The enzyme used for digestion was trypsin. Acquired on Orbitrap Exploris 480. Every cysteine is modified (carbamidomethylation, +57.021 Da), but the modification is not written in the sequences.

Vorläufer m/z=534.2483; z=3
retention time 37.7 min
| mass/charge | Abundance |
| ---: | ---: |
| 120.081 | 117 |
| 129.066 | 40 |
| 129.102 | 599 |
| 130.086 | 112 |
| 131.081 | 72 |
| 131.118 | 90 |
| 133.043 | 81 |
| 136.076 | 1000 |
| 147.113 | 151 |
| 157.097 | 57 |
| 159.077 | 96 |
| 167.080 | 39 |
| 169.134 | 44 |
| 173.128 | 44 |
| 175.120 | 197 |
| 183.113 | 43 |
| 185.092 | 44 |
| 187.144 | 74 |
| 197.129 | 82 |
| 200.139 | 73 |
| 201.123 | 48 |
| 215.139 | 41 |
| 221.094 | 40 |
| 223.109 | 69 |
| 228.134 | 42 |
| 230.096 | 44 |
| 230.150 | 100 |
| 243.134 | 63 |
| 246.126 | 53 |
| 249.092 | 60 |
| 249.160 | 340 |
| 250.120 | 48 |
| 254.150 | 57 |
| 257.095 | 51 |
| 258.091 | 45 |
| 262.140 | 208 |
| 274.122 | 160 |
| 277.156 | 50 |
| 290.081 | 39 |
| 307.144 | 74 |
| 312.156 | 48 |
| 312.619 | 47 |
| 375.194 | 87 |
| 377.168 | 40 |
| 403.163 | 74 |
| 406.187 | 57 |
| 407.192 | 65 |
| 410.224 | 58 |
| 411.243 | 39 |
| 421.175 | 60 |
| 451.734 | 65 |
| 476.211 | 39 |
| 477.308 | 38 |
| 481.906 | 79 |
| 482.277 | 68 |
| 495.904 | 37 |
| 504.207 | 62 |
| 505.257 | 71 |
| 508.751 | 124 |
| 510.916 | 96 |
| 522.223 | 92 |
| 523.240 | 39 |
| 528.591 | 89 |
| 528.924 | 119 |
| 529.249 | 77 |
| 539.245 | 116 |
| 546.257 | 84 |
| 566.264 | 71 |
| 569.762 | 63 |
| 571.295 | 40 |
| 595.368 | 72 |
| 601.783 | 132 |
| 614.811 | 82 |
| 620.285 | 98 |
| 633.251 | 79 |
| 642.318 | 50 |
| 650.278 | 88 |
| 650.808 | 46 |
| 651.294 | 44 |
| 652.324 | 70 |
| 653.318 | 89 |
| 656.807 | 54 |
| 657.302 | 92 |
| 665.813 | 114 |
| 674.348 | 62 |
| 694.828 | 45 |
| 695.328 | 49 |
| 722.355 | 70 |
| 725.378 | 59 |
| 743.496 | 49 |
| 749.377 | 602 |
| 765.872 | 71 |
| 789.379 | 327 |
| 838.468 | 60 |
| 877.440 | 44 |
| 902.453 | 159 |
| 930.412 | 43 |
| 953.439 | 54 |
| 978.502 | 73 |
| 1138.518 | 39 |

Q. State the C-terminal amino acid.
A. Lysine (K).

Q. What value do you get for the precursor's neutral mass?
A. (m/z − 1.00728) × 3 = 1599.723 Da.

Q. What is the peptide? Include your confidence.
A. M(ox)TLTGQYHYLDDK
Assignment confidence: very strong

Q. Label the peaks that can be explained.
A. 129.10 y1-18 | 130.09 y1-17 | 136.08 immonium Y | 147.11 y1 | 185.09 b2-64 | 221.09 a2 | 249.09 b2 | 262.14 y2 | 377.17 y3 | 569.76 y9^2 | 620.29 y10^2 | 653.32 y5 | 930.41 b8-18 | 953.44 y7 | 1138.52 y9

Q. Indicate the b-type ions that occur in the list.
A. b2.